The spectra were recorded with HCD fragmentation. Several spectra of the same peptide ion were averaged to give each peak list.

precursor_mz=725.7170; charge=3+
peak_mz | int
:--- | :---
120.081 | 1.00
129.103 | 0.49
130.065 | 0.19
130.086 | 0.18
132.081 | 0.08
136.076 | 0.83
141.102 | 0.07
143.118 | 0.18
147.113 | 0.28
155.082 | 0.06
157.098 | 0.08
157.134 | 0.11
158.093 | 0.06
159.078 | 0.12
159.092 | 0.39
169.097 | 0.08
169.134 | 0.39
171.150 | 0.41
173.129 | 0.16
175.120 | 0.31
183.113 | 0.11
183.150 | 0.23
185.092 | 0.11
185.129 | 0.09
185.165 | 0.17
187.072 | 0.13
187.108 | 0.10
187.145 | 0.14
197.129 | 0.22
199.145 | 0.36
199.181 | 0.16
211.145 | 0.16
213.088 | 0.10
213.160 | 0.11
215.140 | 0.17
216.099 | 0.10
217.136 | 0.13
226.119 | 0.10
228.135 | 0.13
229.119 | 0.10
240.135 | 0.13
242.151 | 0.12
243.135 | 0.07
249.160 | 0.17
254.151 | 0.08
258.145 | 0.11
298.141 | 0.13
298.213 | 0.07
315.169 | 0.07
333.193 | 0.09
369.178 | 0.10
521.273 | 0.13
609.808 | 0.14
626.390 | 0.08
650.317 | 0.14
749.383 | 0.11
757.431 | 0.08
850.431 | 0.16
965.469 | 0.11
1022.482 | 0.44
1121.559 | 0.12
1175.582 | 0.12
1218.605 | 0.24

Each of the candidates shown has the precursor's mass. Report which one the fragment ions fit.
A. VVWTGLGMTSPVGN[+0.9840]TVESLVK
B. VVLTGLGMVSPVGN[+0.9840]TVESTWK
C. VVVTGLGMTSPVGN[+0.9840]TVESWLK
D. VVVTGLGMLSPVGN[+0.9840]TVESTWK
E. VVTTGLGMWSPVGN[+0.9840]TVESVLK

Option D. Counting the matched b and y ions gives 2 for A, 12 for B, 5 for C, 15 for D and 2 for E.

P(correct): 0.99
Annotated peaks: 129.103 [y1-H2O], 1022.482 [y9], 171.150 [a2], 159.092 [immonium W], 199.145 [b2], 147.113 [y1], 1218.605 [y11], 130.086 [y1-NH3], 850.431 [y7], 609.808 [y11++], 650.317 [y5], 228.135 [internal GLG], 521.273 [y4], 240.135 [internal VTG-H2O], 1121.559 [y10], 749.383 [y6], 965.469 [y8], 258.145 [internal VTG], 369.178 [internal PVGN[+0.9840]], 333.193 [y2], 254.151 [internal PVG], 757.431 [b8], 626.390 [b7], 298.213 [b3]